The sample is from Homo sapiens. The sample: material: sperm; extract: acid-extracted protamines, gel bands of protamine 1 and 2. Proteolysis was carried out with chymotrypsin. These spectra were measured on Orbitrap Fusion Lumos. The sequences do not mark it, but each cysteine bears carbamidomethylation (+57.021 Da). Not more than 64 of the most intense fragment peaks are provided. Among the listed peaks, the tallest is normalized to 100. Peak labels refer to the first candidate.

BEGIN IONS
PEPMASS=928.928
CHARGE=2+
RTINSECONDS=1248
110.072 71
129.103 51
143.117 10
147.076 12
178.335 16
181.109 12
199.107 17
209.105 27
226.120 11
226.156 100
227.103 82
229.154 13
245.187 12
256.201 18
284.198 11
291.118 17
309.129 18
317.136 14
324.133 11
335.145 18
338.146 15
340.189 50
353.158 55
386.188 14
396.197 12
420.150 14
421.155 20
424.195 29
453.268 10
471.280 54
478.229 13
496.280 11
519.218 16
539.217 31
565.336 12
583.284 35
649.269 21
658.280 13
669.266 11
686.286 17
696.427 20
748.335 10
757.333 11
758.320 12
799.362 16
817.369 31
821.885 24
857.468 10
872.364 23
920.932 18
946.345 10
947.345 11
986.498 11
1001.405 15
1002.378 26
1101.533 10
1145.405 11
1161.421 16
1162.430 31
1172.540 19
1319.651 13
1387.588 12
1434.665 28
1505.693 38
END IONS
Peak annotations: Imm-H 110.07, y2 245.19, int. HAD 324.13, b3-H2O 335.15, int. PEL 340.19, b3 353.16, int. CPK 386.19, b4 424.20, y4-H2O 453.27, y4 471.28, b5 539.22, int. PKPEL 565.34, b6-NH3 669.27, b6 686.29, y6 696.43, b7 757.33, b8 872.36, b9 1001.41, b10 1161.42
Assignment: NTHADFADECPKPELL (confidence 99%)
Modified residues: only the fixed ones
Chemical formula: C80H121N21O28S
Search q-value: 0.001
Source protein: Ran-specific GTPase-activating protein (RANBP1, P43487)
Position in protein: 123-138
Taxon: Homo sapiens